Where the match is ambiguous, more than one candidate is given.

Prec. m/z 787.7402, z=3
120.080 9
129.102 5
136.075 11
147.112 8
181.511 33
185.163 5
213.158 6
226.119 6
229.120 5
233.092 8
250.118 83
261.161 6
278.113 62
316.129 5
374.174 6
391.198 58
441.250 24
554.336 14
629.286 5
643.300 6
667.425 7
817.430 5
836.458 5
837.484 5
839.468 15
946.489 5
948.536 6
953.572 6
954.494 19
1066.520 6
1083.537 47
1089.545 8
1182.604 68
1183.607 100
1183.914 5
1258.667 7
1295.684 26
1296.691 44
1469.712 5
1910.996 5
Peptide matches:
- YRQQGRNYIVEDGDIIFFK, 99%
Precursor mass error: +3.1 ppm; Bonds covered: 9 of 18; Organism: Homo sapiens; Observed mass: 2360.199 Da; Order not shown by the fragments: Y1-Y8, G13-D14
Assigned peaks:
120.080 9 F immonium
129.102 5 y1-H2O+
136.075 11 Y immonium
147.112 8 y1+
181.511 33 ?
185.163 5 ?
213.158 6 ?
226.119 6 ?
229.120 5 ?
233.092 8 ?
250.118 83 ?
261.161 6 ?
278.113 62 ?
316.129 5 ?
374.174 6 ?
391.198 58 NYI internal
441.250 24 y3+
554.336 14 y4+
629.286 5 ?
643.300 6 ?
667.425 7 y5+
817.430 5 ?
836.458 5 ?
837.484 5 ?
839.468 15 y7+
946.489 5 ?
948.536 6 ?
953.572 6 ?
954.494 19 y8+
1066.520 6 b8+
1083.537 47 y9+
1089.545 8 ?
1182.604 68 y10+
1183.607 100 ?
1183.914 5 ?
1258.667 7 ?
1295.684 26 y11+
1296.691 44 ?
1469.712 5 ?
1910.996 5 ?

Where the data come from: Sample organism: Homo sapiens. Sample conditions: strain: HEK293T; material: cells; genotype: overexpression of FLAG-tagged LARS; extract: anti-FLAG affinity purification, in-gel digest of LARS band. Digestion enzyme: trypsin. Acquisition instrument: Orbitrap Eclipse.